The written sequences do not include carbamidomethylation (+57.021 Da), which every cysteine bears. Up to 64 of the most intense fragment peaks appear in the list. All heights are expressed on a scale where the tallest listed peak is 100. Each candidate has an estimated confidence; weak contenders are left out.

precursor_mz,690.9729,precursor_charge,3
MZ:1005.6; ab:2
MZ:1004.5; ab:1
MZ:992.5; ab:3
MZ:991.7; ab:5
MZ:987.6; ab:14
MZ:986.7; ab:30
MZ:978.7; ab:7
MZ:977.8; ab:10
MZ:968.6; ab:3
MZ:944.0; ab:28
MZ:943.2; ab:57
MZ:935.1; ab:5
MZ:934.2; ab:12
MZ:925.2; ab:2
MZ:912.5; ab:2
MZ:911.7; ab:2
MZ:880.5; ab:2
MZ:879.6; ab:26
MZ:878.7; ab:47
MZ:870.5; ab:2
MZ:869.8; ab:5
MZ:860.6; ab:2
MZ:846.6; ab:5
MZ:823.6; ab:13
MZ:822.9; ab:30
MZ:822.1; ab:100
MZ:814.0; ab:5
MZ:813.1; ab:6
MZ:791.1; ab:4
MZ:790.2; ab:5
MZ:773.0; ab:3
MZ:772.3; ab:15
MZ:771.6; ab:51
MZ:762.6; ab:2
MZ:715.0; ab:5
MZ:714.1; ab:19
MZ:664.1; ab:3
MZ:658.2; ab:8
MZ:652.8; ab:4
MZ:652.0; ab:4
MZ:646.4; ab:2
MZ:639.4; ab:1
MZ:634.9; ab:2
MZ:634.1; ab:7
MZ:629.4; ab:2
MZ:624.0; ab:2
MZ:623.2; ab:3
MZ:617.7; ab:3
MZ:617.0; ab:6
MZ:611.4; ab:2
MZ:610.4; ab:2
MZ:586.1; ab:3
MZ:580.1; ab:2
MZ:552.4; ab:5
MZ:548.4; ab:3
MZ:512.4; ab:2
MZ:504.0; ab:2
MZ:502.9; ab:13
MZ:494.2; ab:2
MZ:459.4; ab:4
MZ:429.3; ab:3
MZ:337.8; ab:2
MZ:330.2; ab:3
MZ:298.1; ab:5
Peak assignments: [(298.1, "b3-H2O"), (429.3, "b4"), (502.9, "y9++"), (552.4, "y10++"), (658.2, "y17+++"), (714.1, "y12++"), (771.6, "y13++"), (822.1, "y14++"), (878.7, "y15++"), (934.2, "y16-H2O++ or y16-NH3++"), (943.2, "y16++"), (977.8, "y17-H2O++ or y17-NH3++"), (986.7, "y17++")]
Proposed sequence: VSELTDCYVSGWGHTGM[+15.9949]R (secure)
PTMs: oxidation on M17 | Elemental formula: C87H131N25O30S2 | Monoisotopic mass: 2069.8935 Da | Precursor mass error: +1.6 ppm | Matched intensity: 57% | Backbone bonds with an ion: 8 of 17 | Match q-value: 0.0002 | Observed mass: 2069.897 Da | Order not shown by the fragments: C7-Y8, S10-R18

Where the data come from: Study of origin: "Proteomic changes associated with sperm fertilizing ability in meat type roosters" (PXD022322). Taxonomy: Gallus gallus. Peptides were produced with trypsin as the protease. Data were collected on LTQ Orbitrap Velos. Fragment tolerance: 0.5 m/z.